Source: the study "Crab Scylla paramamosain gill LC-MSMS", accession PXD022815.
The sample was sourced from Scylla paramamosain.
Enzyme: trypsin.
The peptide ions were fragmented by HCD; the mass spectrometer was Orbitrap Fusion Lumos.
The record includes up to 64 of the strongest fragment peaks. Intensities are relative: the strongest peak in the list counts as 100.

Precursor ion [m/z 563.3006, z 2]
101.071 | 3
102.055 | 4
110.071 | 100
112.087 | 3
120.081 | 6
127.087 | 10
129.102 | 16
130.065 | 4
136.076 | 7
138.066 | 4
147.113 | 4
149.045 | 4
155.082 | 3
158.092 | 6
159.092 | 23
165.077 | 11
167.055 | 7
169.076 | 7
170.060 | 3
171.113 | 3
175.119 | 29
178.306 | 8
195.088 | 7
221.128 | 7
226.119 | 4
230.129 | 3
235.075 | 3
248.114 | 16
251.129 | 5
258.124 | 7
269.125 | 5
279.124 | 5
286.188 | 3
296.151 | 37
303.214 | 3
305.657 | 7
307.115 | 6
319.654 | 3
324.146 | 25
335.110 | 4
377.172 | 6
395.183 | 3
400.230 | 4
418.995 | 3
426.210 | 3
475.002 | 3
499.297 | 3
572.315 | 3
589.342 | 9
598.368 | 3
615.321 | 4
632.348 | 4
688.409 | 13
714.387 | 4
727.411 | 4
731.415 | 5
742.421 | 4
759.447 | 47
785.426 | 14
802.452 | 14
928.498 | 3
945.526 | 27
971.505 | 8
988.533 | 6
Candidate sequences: no peptide assigned
Precursor neutral mass: 1124.587 Da